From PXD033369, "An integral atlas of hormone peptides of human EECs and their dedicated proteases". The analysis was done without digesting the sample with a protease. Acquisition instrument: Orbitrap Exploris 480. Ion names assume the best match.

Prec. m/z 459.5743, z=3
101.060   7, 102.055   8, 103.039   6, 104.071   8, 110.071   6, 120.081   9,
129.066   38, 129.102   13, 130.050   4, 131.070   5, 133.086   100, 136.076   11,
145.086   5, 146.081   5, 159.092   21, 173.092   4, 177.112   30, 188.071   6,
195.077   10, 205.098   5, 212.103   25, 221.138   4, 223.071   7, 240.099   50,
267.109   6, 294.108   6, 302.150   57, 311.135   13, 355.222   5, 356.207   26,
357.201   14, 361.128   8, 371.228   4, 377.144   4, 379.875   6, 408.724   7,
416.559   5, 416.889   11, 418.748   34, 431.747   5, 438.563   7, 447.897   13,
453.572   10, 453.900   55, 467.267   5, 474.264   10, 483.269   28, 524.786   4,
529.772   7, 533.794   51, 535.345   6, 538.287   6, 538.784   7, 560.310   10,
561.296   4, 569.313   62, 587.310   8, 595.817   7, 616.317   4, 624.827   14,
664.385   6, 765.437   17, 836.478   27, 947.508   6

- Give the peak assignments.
  y1 (205.098), y2 (302.150), y6(2+) (418.748), y7(2+) (483.269), y8(2+) (533.794), y9(2+) (569.313), y9(3+) (379.875), b2 (240.099), b3 (311.135), b9(2+) (538.287), y7-H2O(2+) (474.264), y8-H2O(2+) (524.786), y9-H2O(2+) (560.310), y10-NH3(2+) (624.827), b2-NH3 (223.071), b3-NH3 (294.108), b9-NH3(2+) (529.772), a2 (212.103), p-H2O(3+) (453.572), p-NH3(3+) (453.900), internal-AT (173.092), internal-EH (267.109), internal-HRLK (535.345), immonium E (102.055), immonium H (110.071), immonium W (159.092), b9(2+)+i (538.784)

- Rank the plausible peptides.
  [-17.0265]-QQATEHRLKPW (0.99)